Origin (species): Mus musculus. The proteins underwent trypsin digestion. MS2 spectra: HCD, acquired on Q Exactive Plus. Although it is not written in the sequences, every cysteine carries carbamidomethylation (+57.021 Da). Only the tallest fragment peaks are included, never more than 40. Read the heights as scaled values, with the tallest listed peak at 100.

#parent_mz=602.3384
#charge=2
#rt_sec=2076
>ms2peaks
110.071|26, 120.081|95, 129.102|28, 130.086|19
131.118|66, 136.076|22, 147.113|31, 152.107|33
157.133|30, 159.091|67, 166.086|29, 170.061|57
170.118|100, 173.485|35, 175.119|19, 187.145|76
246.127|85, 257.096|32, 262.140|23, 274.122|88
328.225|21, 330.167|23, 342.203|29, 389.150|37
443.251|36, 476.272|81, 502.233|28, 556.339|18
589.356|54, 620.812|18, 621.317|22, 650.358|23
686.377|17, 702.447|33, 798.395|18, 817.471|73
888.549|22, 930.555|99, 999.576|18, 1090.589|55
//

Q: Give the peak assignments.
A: 147.113 y_1 +K, 262.140 y_2 +D, 476.272 y_3 +K(hib), 589.356 y_4 +L, 702.447 y_5 +I, 817.471 y_6 +D, 930.555 y_7 +L, 1090.589 y_8 +C, 274.122 b_2 +IC, 502.233 b_4 +LD, 129.102 y_1-H2O, 130.086 y_1-NH3, 246.127 a_2, 342.203 LDI internal, 389.150 CLD internal, 443.251 LK(hib)D internal, 556.339 DILK(hib) internal

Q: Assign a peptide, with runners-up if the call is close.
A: ICLDILK(hib)DK (probable, 90%)

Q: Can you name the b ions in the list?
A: b2 and b4.

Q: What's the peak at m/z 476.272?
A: That peak, m/z 476.272, is y_3: the last 3 residues (KDK), charge 1+.